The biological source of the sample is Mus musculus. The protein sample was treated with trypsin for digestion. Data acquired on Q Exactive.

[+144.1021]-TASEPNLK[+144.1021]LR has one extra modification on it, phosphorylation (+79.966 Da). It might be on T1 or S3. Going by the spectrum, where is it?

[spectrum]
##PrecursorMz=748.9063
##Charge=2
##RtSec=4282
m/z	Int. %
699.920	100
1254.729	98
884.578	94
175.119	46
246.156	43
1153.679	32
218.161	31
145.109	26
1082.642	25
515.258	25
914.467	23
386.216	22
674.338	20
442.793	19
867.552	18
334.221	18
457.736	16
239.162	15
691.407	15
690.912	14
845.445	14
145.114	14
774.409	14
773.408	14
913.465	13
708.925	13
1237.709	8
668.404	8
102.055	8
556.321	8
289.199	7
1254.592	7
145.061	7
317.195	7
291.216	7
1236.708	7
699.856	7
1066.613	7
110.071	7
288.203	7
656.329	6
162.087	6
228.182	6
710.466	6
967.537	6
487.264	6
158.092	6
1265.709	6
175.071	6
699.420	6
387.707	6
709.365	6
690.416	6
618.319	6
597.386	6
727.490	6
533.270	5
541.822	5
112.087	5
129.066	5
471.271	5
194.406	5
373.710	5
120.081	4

The fragment evidence, b1 at 246.156 and b2 at 317.195, agrees with S3 but not with T1. It is on S3, making the peptide [+144.1021]-TAS[+79.9663]EPNLK[+144.1021]LR.

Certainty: 0.99
Fragment assignments:
mz,ion
699.92,precursor-H3PO4++
884.58,y6
175.12,y1
246.16,b1
1153.68,y9-H3PO4
218.16,a1
145.11,intact tag
1082.64,y8-H3PO4
515.26,b4-H3PO4
386.22,b3-H3PO4
442.79,y6++
867.55,y6-NH3
102.06,E immonium
556.32,b8-H3PO4++
289.20,a2
317.20,b2
288.20,y2
710.47,PNLK[+144.1021]L internal
158.09,y1-NH3
597.39,PNLK[+144.1021] internal
541.82,y8-H3PO4++
112.09,R-NH3 immonium